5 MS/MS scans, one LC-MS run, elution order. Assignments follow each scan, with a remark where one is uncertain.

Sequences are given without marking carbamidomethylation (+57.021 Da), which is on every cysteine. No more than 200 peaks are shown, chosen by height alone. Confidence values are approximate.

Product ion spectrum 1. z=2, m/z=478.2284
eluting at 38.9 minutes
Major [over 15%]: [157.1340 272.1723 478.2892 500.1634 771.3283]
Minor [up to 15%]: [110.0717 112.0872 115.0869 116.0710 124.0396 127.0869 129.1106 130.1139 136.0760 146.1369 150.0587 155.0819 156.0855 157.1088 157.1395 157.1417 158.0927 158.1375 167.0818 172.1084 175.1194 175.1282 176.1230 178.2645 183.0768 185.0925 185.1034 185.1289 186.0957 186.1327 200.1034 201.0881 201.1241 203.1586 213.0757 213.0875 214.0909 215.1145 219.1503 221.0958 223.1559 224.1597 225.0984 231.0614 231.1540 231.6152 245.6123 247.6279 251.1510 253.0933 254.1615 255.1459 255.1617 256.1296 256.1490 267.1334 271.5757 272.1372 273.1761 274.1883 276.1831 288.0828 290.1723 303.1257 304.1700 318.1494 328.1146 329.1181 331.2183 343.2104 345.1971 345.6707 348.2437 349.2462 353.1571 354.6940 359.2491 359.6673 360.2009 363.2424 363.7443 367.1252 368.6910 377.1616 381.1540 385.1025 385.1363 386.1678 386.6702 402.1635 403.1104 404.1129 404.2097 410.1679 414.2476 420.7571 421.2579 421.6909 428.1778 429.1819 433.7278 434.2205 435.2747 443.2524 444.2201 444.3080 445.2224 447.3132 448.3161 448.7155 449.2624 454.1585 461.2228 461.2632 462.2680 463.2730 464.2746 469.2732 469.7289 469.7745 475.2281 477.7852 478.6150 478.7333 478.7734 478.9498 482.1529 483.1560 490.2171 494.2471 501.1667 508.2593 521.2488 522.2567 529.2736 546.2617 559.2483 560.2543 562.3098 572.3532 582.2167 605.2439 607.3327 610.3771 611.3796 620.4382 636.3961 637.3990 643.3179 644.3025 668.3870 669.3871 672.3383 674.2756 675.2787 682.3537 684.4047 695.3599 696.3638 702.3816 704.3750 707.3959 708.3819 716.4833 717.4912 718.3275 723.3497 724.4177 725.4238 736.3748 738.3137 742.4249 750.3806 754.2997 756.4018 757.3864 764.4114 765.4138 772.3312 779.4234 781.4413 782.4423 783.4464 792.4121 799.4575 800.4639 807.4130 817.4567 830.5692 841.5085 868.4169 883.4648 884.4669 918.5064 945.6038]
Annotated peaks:
175.12,y1
272.17,y2
444.22,y4
559.25,y5
674.28,y6
771.33,y7
386.17,y7++
185.13,b2
157.11,y1-H2O
158.09,y1-NH3
254.16,y2-H2O
255.15,y2-NH3
754.30,y7-NH3
377.16,y7-H2O++
157.13,a2
185.09,internal PD-CO
213.09,internal PD
231.06,internal DD
288.08,internal DDG
328.11,internal PDD
385.14,internal PDDG
403.11,internal DDGD
500.16,internal PDDGD
112.09,imm R-NH3
176.12,y1 iso1
186.10,internal PD-CO iso1
186.13,b2 iso1
214.09,internal PD iso1
256.15,y2-NH3 iso1
273.18,y2 iso1
329.12,internal PDD iso1
386.67,y7++ iso1
404.11,internal DDGD iso1
445.22,y4 iso1
501.17,internal PDDGD iso1
560.25,y5 iso1
675.28,y6 iso1
772.33,y7 iso1
Potential peptides:
- AIPDDGDPR | 0.95
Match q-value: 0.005

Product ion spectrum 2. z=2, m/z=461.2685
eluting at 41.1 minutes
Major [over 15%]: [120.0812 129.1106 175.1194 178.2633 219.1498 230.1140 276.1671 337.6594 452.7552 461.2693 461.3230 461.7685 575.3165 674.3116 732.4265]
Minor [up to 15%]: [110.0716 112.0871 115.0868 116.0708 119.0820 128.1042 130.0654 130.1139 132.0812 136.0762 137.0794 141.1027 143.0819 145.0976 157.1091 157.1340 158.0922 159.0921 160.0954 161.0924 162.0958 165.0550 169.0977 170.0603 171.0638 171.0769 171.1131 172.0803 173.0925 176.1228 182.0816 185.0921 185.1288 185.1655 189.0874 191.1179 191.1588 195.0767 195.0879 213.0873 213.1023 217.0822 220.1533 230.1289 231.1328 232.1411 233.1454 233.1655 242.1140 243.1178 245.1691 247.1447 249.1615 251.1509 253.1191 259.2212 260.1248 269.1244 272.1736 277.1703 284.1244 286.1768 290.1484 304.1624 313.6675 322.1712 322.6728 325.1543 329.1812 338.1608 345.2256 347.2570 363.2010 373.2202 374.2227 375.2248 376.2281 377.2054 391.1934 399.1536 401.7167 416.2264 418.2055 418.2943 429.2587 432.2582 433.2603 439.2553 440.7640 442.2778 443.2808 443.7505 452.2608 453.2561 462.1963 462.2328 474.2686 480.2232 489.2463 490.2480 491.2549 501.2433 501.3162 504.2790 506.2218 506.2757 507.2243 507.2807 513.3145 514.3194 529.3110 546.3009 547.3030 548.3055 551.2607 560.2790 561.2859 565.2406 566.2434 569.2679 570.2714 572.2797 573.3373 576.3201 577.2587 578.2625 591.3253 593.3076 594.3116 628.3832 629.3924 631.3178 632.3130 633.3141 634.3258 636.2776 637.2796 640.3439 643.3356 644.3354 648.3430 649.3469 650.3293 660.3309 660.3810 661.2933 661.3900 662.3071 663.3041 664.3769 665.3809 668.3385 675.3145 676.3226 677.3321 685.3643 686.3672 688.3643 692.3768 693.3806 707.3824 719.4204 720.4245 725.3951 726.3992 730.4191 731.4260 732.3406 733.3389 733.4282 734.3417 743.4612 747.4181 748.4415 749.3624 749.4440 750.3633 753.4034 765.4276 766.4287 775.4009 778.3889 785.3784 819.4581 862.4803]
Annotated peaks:
175.12,y1
501.32,y5
664.38,y6
765.43,y7
591.33,b5
648.34,b6
747.42,b7
157.11,y1-H2O
158.09,y1-NH3
631.32,b6-NH3
719.42,a7
452.26,p-H2O++
452.76,p-NH3++
461.27,p++
112.09,imm R-NH3
136.08,imm Y
137.08,imm Y iso1
176.12,y1 iso1
453.26,p-NH3++ iso1
461.77,p++ iso1
649.35,b6 iso1
665.38,y6 iso1
720.42,a7 iso1
766.43,y7 iso1
Potential peptides:
- RTYGLGVR | 0.55
- RYKAEVR | 0.05
- anything else | 0.40
The evidence is split between these peptides.

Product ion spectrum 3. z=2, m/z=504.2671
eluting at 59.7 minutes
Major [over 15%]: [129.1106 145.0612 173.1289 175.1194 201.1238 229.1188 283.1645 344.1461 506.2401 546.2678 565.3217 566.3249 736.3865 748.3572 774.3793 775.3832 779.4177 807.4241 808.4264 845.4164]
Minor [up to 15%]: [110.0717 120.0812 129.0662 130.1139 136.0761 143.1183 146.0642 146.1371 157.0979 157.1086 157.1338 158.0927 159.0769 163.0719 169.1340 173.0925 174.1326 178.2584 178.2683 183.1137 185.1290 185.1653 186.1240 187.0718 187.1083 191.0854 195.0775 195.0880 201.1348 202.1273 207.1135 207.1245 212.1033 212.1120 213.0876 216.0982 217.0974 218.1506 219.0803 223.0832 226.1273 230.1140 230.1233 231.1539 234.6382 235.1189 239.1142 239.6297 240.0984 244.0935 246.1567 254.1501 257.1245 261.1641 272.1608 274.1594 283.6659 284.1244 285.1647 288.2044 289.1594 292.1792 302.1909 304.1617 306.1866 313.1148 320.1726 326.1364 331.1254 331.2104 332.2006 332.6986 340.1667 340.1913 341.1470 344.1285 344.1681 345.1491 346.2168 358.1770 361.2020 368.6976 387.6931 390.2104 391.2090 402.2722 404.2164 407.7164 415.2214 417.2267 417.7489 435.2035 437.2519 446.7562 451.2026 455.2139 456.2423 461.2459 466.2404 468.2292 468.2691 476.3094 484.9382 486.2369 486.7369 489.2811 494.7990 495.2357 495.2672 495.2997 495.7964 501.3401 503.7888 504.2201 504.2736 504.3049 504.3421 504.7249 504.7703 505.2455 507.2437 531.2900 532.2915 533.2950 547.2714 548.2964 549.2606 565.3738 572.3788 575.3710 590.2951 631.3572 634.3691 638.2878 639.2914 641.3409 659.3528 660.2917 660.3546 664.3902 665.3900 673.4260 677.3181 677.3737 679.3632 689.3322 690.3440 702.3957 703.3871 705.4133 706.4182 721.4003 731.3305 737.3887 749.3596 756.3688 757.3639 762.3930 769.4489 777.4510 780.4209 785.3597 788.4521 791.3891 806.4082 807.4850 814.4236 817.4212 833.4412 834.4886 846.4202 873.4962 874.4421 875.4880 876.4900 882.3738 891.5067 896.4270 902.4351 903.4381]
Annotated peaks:
175.12,y1
331.21,y3
468.27,y4
234.64,y4++
565.32,y5
283.16,y5++
664.39,y6
332.70,y6++
779.42,y7
390.21,y7++
446.76,y8++
229.12,b2
344.15,b3
157.11,y1-H2O
158.09,y1-NH3
226.13,y4-NH3++
548.30,y5-NH3
762.39,y7-NH3
326.14,b3-H2O
201.12,a2
495.27,p-H2O++
391.21,internal VPHG
110.07,imm H
202.13,a2 iso1
230.12,b2 iso1
283.67,y5++ iso1
345.15,b3 iso1
566.32,y5 iso1
665.39,y6 iso1
780.42,y7 iso1
Potential peptides:
- DLDVPHGVR | 0.90
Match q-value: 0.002

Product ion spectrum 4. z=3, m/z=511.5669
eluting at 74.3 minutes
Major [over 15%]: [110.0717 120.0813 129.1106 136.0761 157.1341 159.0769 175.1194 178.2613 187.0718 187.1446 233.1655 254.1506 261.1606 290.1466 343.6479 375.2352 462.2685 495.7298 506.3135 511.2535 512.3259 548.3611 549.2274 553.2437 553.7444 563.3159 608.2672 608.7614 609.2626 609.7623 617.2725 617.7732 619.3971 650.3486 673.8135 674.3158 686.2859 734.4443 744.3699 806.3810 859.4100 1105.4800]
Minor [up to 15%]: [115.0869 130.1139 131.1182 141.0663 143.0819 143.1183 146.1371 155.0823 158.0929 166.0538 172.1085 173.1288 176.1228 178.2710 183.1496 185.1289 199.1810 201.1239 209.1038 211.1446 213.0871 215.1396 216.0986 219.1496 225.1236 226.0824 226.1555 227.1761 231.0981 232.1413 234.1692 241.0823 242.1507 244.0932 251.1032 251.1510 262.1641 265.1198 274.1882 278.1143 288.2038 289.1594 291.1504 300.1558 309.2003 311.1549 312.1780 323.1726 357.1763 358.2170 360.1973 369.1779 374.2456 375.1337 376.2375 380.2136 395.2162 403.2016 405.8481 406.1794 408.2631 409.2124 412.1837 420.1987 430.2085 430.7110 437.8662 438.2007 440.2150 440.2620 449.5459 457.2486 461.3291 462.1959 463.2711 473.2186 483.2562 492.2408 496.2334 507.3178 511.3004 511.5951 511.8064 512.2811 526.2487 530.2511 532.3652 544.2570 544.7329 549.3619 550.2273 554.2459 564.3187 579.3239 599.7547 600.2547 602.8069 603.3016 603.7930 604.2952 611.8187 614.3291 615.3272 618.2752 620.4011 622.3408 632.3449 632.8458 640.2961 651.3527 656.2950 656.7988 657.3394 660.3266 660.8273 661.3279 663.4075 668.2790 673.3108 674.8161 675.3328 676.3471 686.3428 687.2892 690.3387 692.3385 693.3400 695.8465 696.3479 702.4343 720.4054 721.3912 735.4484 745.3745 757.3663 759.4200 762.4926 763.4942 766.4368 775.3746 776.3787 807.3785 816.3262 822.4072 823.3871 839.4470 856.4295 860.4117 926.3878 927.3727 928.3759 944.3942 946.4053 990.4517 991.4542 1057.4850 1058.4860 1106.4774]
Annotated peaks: no ion series assigned
Potential peptides: unidentified

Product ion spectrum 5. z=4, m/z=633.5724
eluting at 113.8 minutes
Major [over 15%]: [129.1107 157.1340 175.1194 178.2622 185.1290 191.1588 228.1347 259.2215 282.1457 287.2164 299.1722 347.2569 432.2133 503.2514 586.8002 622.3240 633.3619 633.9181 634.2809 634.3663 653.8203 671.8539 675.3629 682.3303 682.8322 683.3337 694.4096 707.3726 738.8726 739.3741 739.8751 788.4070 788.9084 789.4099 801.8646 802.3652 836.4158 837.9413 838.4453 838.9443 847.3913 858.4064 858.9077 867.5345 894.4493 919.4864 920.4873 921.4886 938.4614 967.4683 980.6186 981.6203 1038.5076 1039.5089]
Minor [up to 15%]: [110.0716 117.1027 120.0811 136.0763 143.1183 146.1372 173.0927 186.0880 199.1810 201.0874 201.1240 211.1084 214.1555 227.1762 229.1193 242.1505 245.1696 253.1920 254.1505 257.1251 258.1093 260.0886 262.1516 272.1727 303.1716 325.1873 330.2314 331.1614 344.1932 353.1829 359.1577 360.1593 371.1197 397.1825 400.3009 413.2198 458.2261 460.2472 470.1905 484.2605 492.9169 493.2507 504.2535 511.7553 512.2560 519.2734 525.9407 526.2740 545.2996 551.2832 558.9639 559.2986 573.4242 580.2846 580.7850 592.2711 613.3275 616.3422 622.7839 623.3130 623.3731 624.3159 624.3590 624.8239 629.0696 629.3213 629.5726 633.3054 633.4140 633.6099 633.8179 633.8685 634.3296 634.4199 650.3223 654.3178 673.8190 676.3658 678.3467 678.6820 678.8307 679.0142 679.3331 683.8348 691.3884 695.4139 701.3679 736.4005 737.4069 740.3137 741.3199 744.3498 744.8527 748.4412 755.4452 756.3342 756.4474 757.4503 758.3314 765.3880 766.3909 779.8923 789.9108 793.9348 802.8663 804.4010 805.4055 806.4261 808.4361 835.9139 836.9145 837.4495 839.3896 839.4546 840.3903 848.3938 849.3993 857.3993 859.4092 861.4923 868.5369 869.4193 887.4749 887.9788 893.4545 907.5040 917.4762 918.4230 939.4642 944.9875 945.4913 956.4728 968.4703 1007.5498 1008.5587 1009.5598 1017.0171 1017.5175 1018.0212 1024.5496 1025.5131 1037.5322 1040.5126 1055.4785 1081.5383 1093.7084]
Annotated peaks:
175.12,y1
650.32,y6
806.43,y7
511.76,y9++
580.28,y10++
653.82,y11++
682.33,y12++
738.87,y13++
492.92,y13+++
788.41,y14++
525.94,y14+++
837.94,y15++
558.96,y15+++
887.47,y16++
944.99,y17++
1017.02,y19++
678.35,y19+++
1081.54,y20++
186.09,b2
299.17,b3
758.33,b8
857.40,b9
956.47,b10
673.82,y12-NH3++
779.89,y14-NH3++
282.15,b3-NH3
353.18,b4-NH3
839.39,b9-H2O
938.46,b10-H2O
1037.53,b11-H2O
1038.51,b11-NH3
629.07,p-H2O++++
629.32,p-NH3++++
242.15,internal GLA
258.11,internal AEG
260.09,internal GSD
359.16,internal GSDV
110.07,imm H
120.08,imm F
136.08,imm Y
493.25,y13+++ iso1
512.26,y9++ iso1
526.27,y14+++ iso1
559.30,y15+++ iso1
580.79,y10++ iso1
629.57,p-NH3++++ iso1
654.32,y11++ iso1
678.68,y19+++ iso1
679.01,y19+++ iso2
682.83,y12++ iso1
683.33,y12++ iso2
683.83,y12++ iso3
739.37,y13++ iso1
739.88,y13++ iso2
788.91,y14++ iso1
789.41,y14++ iso2
789.91,y14++ iso3
838.45,y15++ iso1
838.94,y15++ iso2
840.39,b9-H2O iso1
887.98,y16++ iso1
939.46,b10-H2O iso1
945.49,y17++ iso1
1017.52,y19++ iso1
1018.02,y19++ iso2
1039.51,b11-NH3 iso1
1040.51,b11-NH3 iso2
Potential peptides:
- QGLAEGSDVVVIGFHTDRPTGYGR | 0.99
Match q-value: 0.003

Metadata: Organism: Rhizobium etli CFN 42. Sample details: strain: CFN42; material: free-living cells; setting: free-living culture; time: 6 h growth; medium: minimal medium with ammonium chloride and succinate. The protein sample was treated with trypsin for digestion. Acquired on LTQ with HCD.